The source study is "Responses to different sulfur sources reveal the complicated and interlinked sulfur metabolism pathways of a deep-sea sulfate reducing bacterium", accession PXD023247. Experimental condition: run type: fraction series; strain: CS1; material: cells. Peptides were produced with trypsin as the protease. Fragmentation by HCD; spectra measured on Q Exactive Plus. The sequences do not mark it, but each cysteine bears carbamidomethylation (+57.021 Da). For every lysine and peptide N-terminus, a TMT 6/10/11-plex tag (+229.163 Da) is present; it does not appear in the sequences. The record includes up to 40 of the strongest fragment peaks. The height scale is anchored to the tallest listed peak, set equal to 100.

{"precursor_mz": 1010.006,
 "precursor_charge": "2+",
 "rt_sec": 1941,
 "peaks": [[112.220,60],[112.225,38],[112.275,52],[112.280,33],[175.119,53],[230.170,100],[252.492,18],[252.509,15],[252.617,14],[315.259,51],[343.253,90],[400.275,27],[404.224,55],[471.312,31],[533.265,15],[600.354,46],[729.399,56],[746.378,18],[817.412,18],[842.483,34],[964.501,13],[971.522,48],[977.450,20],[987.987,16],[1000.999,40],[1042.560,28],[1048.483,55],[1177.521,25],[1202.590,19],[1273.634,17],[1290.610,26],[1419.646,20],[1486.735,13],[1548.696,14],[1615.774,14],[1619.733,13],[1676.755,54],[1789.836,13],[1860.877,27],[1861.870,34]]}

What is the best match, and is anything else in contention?
* IGAEELEACAGGVETQR (confidence 99%)

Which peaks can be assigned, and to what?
{"175.12": "y1", "230.17": "tag ion", "315.26": "a1", "343.25": "b1", "400.28": "b2", "404.22": "y3", "471.31": "b3", "533.27": "y4", "600.35": "b4", "729.40": "b5", "746.38": "y7", "817.41": "y8", "842.48": "b6", "971.52": "b7", "977.45": "y9", "1001.00": "precursor-H2O++", "1042.56": "b8", "1048.48": "y10", "1177.52": "y11", "1202.59": "b9", "1273.63": "b10", "1290.61": "y12", "1419.65": "y13", "1486.74": "b13", "1548.70": "y14", "1615.77": "b14", "1619.73": "y15", "1676.76": "y16"}

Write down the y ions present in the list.
y1, y3, y4, y7, y8, y9, y10, y11, y12, y13, y14, y15 and y16.

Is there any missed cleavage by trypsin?
No missed sites.